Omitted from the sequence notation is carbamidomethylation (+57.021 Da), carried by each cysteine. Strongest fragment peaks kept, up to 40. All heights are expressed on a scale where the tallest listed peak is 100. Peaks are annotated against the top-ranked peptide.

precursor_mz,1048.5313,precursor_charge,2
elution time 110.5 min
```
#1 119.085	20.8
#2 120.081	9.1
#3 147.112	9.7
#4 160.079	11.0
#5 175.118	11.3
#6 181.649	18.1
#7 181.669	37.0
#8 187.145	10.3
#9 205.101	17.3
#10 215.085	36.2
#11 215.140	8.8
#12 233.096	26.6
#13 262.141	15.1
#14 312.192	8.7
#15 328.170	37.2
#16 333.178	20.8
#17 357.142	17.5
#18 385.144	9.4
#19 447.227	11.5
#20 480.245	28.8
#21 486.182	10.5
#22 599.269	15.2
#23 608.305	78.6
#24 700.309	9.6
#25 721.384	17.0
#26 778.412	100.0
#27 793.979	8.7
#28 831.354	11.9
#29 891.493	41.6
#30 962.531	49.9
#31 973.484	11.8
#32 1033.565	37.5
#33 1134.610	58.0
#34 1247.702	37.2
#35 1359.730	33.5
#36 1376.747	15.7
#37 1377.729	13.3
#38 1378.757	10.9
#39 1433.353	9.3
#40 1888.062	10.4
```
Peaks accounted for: 147.112 -> y1, 262.141 -> y2, 333.178 -> y3, 480.245 -> y4, 608.305 -> y6, 721.384 -> y7, 778.412 -> y8, 891.493 -> y9, 962.531 -> y10, 1033.565 -> y11, 1134.610 -> y12, 1247.702 -> y13, 1376.747 -> y14, 233.096 -> b2, 447.227 -> b4, 1359.730 -> y14-17, 215.085 -> b2-18, 328.170 -> b3-18, 831.354 -> b8-18, 205.101 -> a2, 187.145 -> int. TL-28, 215.140 -> int. TL, 120.081 -> Imm-F
Candidate peptides:
1. MTLTDGTELTAALGIGAFADK | 99%
Modifications: none; Chemical formula: C91H150N22O32S; Calculated mass: 2095.0507 Da; Precursor error: -1.3 ppm; Explained intensity: 75%; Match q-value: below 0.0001; From protein: S-nitrosomycothiol reductase MscR (mscR, O53533); Protein's organism: Mycobacterium tuberculosis; Neutral mass: 2095.048 Da; Order not shown by the fragments: M1-T2, L3-T4, D5-T7, G16-A17

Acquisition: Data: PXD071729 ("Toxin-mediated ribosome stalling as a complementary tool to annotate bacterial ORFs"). The sample was sourced from Mycobacterium tuberculosis H37Rv. Digestion of the proteins employed trypsin. These spectra were measured on Orbitrap Eclipse.